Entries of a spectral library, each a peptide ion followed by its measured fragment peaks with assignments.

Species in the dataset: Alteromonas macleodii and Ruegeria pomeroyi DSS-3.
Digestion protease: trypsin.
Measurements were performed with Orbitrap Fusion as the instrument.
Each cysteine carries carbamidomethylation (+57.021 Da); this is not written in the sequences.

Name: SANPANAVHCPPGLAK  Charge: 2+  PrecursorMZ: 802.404
[152.057]=5.17
[159.077]=16.13 (b2)
[169.097]=5.37 (internal-PA)
[186.087]=5.07 (internal-AN)
[212.103]=7.25 (internal-NP)
[218.150]=18.88 (y2)
[257.141]=6.67
[266.113]=3.59
[268.165]=3.57 (internal-PGL)
[273.119]=14.86 (b3)
[283.140]=23.06 (internal-ANP)
[285.133]=12.88
[298.097]=4.74 (internal-HC)
[299.135]=3.74
[326.182]=3.55
[331.234]=3.98 (y3)
[337.224]=3.72
[353.143]=4.70 (b4-NH3)
[354.177]=18.52 (internal-ANPA)
[365.218]=5.14 (internal-PPGL)
[370.171]=7.20 (b4)
[388.255]=5.66 (y4)
[396.165]=7.18
[397.174]=3.40
[414.177]=7.42
[424.184]=7.45 (b5-NH3)
[436.264]=4.81
[440.231]=3.74 (y8++)
[441.211]=4.98 (b5)
[453.246]=7.35 (internal-PANAV)
[454.266]=9.47
[468.216]=4.25
[485.308]=15.52 (y5)
[501.235]=3.78
[527.261]=6.92
[538.225]=6.01 (b6-NH3)
[564.351]=9.41
[582.363]=100.00 (y6)
[590.305]=6.52 (internal-PANAVH)
[609.261]=6.97 (b7-NH3)
[617.819]=3.78 (y12++)
[626.288]=7.32 (b7)
[655.317]=3.67
[657.835]=4.87 (y13-NH3++)
[662.308]=3.41
[666.347]=47.78 (y13++)
[708.335]=4.43 (b8-NH3)
[714.855]=5.36 (y14-NH3++)
[723.368]=8.09 (y14++)
[725.362]=8.67 (b8)
[742.391]=28.27 (y7)
[750.334]=15.11
[793.892]=4.52 (p-NH3++)
[862.419]=7.56 (b9)
[879.449]=36.18 (y8)
[978.520]=16.14 (y9)
[994.446]=3.61 (a10)
[1022.445]=11.33 (b10)
[1049.557]=14.86 (y10)
[1114.546]=5.09
[1163.599]=17.71 (y11)
[1234.635]=7.00 (y12)
[1321.622]=3.67
[1331.690]=19.74 (y13)
Est. probability: 0.99

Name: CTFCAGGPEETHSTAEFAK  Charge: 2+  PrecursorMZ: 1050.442
[152.056]=11.88
[153.066]=12.70
[165.102]=12.33
[171.076]=18.69
[189.069]=13.64
[192.076]=8.36
[218.150]=31.86 (y2)
[232.076]=10.69 (internal-CA)
[234.091]=32.01 (a2)
[242.150]=8.28
[244.075]=51.90 (b2-H2O)
[257.124]=10.98
[262.085]=64.60 (b2)
[288.134]=11.39
[289.096]=9.89 (internal-CAG)
[308.106]=20.68 (internal-FC)
[365.127]=8.40
[365.218]=39.14 (y3)
[379.144]=9.70 (internal-FCA)
[391.143]=64.89 (b3-H2O)
[409.154]=53.17 (b3)
[426.179]=25.49
[478.177]=16.74
[494.263]=15.37 (y4)
[529.309]=9.01
[531.205]=9.24
[541.187]=10.30 (a4)
[565.298]=13.05 (y5)
[569.185]=16.81 (b4)
[666.342]=17.50 (y6)
[730.831]=8.40 (y14++)
[753.376]=38.23 (y7)
[808.374]=26.83
[846.365]=18.31 (y16++)
[890.437]=35.30 (y8)
[919.903]=12.25 (y17++)
[930.501]=36.69
[967.421]=10.16
[982.410]=8.31
[986.555]=8.08
[991.483]=33.25 (y9)
[1041.919]=12.76
[1096.441]=12.10
[1114.529]=8.24
[1120.524]=20.45 (y10)
[1167.487]=8.32
[1185.654]=9.75
[1243.531]=10.56
[1314.564]=15.86
[1328.579]=11.32
[1346.624]=59.72 (y12)
[1385.609]=17.35
[1403.644]=43.90 (y13)
[1426.711]=8.55
[1442.650]=16.05 (y14-H2O)
[1460.664]=100.00 (y14)
[1474.593]=8.15
[1531.700]=57.18 (y15)
[1691.732]=32.69 (y16)
[1695.897]=15.26
[1696.879]=14.23
[1736.677]=9.72
[1838.816]=10.19
[1839.809]=13.76
Est. probability: 0.99

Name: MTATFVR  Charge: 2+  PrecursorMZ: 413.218
[155.081]=2.94 (internal-TA-H2O)
[157.097]=1.87
[158.092]=6.24 (y1-NH3)
[160.079]=80.47
[162.074]=1.66
[173.092]=7.34 (internal-TA)
[175.119]=30.05 (y1)
[187.090]=2.44
[198.058]=1.20
[205.100]=34.81 (a2)
[215.085]=18.41 (b2-H2O)
[219.149]=5.94 (internal-FV-CO)
[221.128]=4.62 (internal-TF-CO)
[231.113]=1.46 (internal-TF-H2O)
[233.095]=13.16 (b2)
[247.144]=4.75 (internal-FV)
[249.123]=6.03 (internal-TF)
[256.129]=4.22 (internal-TAT-H2O)
[257.160]=13.20 (y2-NH3)
[274.139]=3.44 (internal-TAT)
[274.186]=8.69 (y2)
[286.122]=7.20 (b3-H2O)
[288.168]=1.49 (y5-H2O++)
[302.149]=9.89 (internal-ATF-H2O)
[308.166]=1.29
[317.171]=2.18
[320.160]=3.77 (internal-ATF)
[321.671]=2.12
[338.692]=3.25 (y6-H2O++)
[348.190]=1.42 (internal-TFV)
[375.201]=1.37
[391.233]=1.48
[403.197]=4.09
[404.230]=8.97 (y3-NH3)
[419.234]=2.78
[421.208]=1.40 (internal-TATF)
[421.255]=17.90 (y3)
[478.277]=1.90
[487.265]=1.24
[504.292]=1.62 (y4-H2O)
[505.277]=3.61 (y4-NH3)
[522.303]=39.70 (y4)
[532.286]=1.47
[549.314]=2.98
[575.329]=8.03 (y5-H2O)
[576.322]=4.65
[593.340]=100.00 (y5)
[633.335]=1.18
[639.326]=1.50
[650.361]=8.21
[660.345]=2.21
[676.377]=8.46 (y6-H2O)
[686.359]=1.02
[694.387]=78.81 (y6)
[704.371]=10.76
Est. probability: 0.99

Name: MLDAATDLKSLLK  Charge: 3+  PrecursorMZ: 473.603
[155.081]=3.21 (internal-AT-H2O)
[157.133]=4.79
[159.076]=32.64 (internal-DA-CO)
[159.091]=3.92
[172.115]=44.51
[173.092]=3.80 (internal-AT)
[175.119]=9.99
[183.113]=5.17 (internal-SL-H2O)
[185.164]=8.18
[187.071]=43.70 (internal-DA)
[201.123]=16.77 (internal-SL)
[204.135]=5.26
[213.086]=3.85
[213.160]=3.66
[217.081]=4.32 (internal-TD)
[217.137]=100.00 (a2)
[219.133]=3.86
[229.118]=22.66 (internal-LD)
[242.186]=5.07 (y2-H2O)
[245.076]=5.07
[245.131]=9.55 (b2)
[258.108]=14.28 (internal-DAA)
[260.197]=11.18 (y2)
[270.108]=4.61 (internal-ATD-H2O)
[275.170]=6.60
[288.118]=5.61 (internal-ATD)
[300.155]=13.09 (internal-LDA)
[341.146]=4.26
[345.224]=3.88
[346.207]=6.22
[351.249]=6.53 (y6++)
[359.158]=4.66 (internal-DAAT)
[360.157]=5.74 (b3)
[401.204]=3.30 (internal-ATDL)
[442.303]=6.54 (y4-H2O)
[450.281]=3.46 (y8-H2O++)
[459.288]=12.93 (y8++)
[460.313]=19.68 (y4)
[486.303]=3.51
[490.239]=14.66
[494.804]=11.74 (y9++)
[521.317]=3.79 (y10-H2O++)
[530.327]=7.58 (y10++)
[575.327]=5.48
[578.831]=3.62 (y11-H2O++)
[579.328]=4.49 (y11-NH3++)
[587.354]=3.56
[587.837]=10.00 (y11++)
[588.334]=18.47
[588.411]=10.10 (y5)
[603.323]=13.10
[640.365]=3.26
[644.379]=3.78 (y12++)
[658.376]=3.23
[670.411]=3.48
[701.491]=13.29 (y6)
[703.360]=8.71
[734.418]=13.37
[771.461]=4.37
[802.393]=3.96
[816.523]=14.67 (y7)
[917.566]=20.78 (y8)
[988.601]=11.87 (y9)
[1059.638]=3.52 (y10)
Est. probability: 0.99

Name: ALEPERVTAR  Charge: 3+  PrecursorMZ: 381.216
[155.118]=2.29
[157.133]=55.03 (a2)
[158.092]=4.79 (y1-NH3)
[171.149]=50.78
[175.119]=18.15 (y1)
[181.097]=3.95
[185.128]=17.42 (b2)
[199.107]=3.47 (internal-EP-CO)
[199.144]=15.97
[203.121]=2.60
[209.092]=4.75 (internal-EP-H2O)
[215.139]=5.77 (internal-LE-CO)
[226.119]=1.74
[227.102]=2.20 (internal-EP)
[229.129]=2.26 (y2-NH3)
[239.114]=2.60
[243.133]=2.80 (internal-LE)
[246.156]=4.27 (y2)
[251.114]=2.29
[253.093]=3.30
[261.156]=2.53
[269.124]=2.04
[276.827]=1.72 (y7+++)
[301.690]=13.20 (y5++)
[347.203]=9.53 (y3)
[362.203]=4.47
[366.212]=2.65 (y6++)
[371.204]=1.78
[373.167]=2.14
[383.203]=1.92 (internal-PER)
[384.133]=3.84
[392.724]=2.39
[397.222]=1.83
[405.733]=1.67 (y7-H2O++)
[406.225]=12.87 (y7-NH3++)
[414.738]=100.00 (y7++)
[422.702]=2.96
[446.272]=10.91 (y4)
[470.254]=24.08 (y8-H2O++)
[477.210]=2.16
[479.259]=50.20 (y8++)
[481.250]=3.22
[485.182]=2.74
[494.235]=3.78
[499.262]=7.46
[535.801]=16.15 (y9++)
[575.315]=1.90
[585.346]=5.02 (y5-NH3)
[614.288]=5.69
[626.362]=2.49
[654.356]=3.03 (internal-PERVTA)
[671.382]=2.78
[672.373]=3.04
[694.352]=1.79
[696.378]=2.03
[714.388]=8.14 (y6-NH3)
[727.318]=3.56
[728.311]=2.54
[745.328]=14.64
[765.389]=1.66
[783.399]=2.25
[811.443]=2.66 (y7-NH3)
[826.385]=1.81
[844.397]=7.91
Est. probability: 0.99